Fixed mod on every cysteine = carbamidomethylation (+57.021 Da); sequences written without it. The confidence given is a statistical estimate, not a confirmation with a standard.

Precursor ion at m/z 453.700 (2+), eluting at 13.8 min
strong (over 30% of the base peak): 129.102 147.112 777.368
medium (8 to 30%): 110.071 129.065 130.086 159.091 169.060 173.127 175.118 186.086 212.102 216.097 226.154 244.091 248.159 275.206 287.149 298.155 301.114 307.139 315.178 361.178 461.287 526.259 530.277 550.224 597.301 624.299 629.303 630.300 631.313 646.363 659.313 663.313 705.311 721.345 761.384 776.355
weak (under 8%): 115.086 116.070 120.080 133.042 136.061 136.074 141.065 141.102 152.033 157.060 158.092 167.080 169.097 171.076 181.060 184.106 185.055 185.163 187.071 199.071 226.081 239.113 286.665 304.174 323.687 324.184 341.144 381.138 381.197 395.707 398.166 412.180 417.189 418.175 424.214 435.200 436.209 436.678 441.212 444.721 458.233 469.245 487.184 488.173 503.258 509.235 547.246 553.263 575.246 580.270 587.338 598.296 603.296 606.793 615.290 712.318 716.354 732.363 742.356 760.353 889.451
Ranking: {"NELDQCK": 0.90}
Monoisotopic mass: 905.3913 Da; Bonds covered: 5 of 6; Protein match: Kinesin-like protein KIF11 (KIF11, P52732)
Assigned peaks: {"y1-H2O": 129.102, "y1-NH3": 130.086, "imm. C(cam)": 133.042, "y1": 147.112, "a2": 216.097, "b2-H2O": 226.081, "b2": 244.091, "y2": 307.139, "y3-H2O": 417.189, "y3-NH3": 418.175, "y3": 435.200, "y4": 550.224, "y5": 663.313}

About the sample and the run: The specimen is from Homo sapiens. Experimental condition: strain: A549; material: cell lysate immunoprecipitate; genotype: FGFR3 overexpression; extract: anti-FLAG immunoprecipitation. Cleaved with trypsin. Acquisition details: instrument Orbitrap Exploris 480, fragmentation HCD.